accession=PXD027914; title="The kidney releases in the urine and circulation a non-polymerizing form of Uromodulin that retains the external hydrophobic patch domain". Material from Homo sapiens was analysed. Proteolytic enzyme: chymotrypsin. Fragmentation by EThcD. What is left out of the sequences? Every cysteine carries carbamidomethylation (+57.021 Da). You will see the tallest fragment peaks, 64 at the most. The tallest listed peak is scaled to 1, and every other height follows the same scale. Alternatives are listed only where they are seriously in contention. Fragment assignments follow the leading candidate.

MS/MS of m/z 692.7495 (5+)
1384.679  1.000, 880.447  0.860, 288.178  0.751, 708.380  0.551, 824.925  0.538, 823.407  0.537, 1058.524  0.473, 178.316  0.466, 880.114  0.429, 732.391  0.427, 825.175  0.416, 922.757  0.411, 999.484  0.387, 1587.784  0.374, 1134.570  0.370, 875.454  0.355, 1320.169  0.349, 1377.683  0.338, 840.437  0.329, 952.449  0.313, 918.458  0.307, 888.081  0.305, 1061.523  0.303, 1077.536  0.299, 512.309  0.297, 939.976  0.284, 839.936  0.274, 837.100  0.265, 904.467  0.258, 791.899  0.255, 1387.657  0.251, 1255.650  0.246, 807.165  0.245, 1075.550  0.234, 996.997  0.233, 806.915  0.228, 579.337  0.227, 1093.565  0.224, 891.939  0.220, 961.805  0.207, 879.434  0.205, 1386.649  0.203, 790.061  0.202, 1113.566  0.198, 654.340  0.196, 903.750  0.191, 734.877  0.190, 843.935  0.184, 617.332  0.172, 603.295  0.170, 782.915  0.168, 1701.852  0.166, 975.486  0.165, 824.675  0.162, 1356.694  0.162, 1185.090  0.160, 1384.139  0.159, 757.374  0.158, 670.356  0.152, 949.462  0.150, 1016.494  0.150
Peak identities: z8 879.43; z10 1093.57; z12^2+ 670.36; z13^2+ 734.88; z14^2+ 791.90; z16^2+ 891.94; z18^2+ 999.48; z19^2+ 1077.54; z22^3+ 837.10; z23^3+ 880.11; z24^3+ 918.46; z27^3+ 1058.52; c2 288.18; c4 579.34; c5 708.38; c6 823.41; c7 952.45; c10^2+ 654.34; c11^2+ 732.39; c12^2+ 782.92; c13^2+ 839.94; c14^2+ 875.45; c15^2+ 939.98; c16^2+ 997.00; c17^2+ 1061.52; c19^3+ 790.06; c27^3+ 1075.55; z8+H 880.45; c13^2+ 13C 840.44
Proposed peptide: RNKYEDEINKRTNAENEFVTIKKDVDGAY
Estimated confidence: 0.99
Next best: none found
Mods: none; Precursor error: +1.3 ppm; Explained intensity: 52%; Bond coverage: 16 of 28